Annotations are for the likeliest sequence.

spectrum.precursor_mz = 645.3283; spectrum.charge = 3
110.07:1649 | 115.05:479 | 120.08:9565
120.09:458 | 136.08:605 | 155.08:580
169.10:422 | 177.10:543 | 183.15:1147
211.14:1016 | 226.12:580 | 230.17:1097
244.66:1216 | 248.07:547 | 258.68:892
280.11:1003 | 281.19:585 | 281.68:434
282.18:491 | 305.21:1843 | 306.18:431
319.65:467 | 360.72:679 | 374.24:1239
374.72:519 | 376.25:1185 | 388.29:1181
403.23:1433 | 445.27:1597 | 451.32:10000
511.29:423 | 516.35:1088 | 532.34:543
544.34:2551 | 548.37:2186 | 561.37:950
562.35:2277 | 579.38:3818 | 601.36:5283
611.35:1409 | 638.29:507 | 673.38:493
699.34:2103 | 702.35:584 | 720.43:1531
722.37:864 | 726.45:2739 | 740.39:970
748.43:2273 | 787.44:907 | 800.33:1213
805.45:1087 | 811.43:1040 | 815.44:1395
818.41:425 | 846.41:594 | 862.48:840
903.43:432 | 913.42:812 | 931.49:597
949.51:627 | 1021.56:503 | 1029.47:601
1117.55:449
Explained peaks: 451.32 [y1]; 579.38 [y2]; 726.45 [y3]; 376.25 [b1]; 699.34 [b4]; 846.41 [b5]; 903.43 [b6]; 561.37 [y2-H2O]; 562.35 [y2-NH3]; 281.68 [y2-NH3++]; 445.27 [b2-H3PO4]; 544.34 [b3-H3PO4]; 601.36 [b4-H3PO4]; 748.43 [b5-H3PO4]; 805.45 [b6-H3PO4]; 862.48 [b7-H3PO4]; 949.51 [b8-H3PO4]; 1029.47 [b8-H2O]; 818.41 [a5]; 115.05 [internal-GG]; 248.07 [internal-SC(+57.02)]; 120.08 [Imm-F]; 305.21 [tag ion]; 282.18 [y2-NH3++ isotope]
Candidate peptides:
  (+304.21)-AS(+79.97)VGFGGSC(+57.02)FQK(+304.21) with an M+1 precursor - 90%
Modifications: a TMTpro tag on the N-terminus, phosphorylation on S2, carbamidomethylation on C9 and a TMTpro tag on K12 | Molecular formula: C70[13C]14H132N17[15N]4O26PS | Calculated monoisotopic mass: 1931.9462 Da | Share of listed intensity explained: 60% | Bonds covered: 7 of 11 | Order taken from the database: S2-G4, G7-C9
Probably mixed in: (+304.21)-S(+79.97)PC(+57.02)ALPLAEC(+57.02)K(+304.21)/3 at m/z 645.33, with 611.35 [y2]; 740.39 [y3]; 800.33 [b4]; 811.43 [y4]; 913.42 [b5]; 1021.56 [y6]

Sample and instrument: Sample organism: Homo sapiens. Conditions of this sample: strain: HEC-50B; material: cells; time: 12 days culture; extract: phosphopeptides (Fe-NTA enrichment); mixed conditions: wild type and MAPK14 knockout, 2D monolayer and 3D spheroid; fraction: 4. Enzyme used for proteolysis: trypsin. Recorded with HCD fragmentation (instrument: Orbitrap Exploris 480).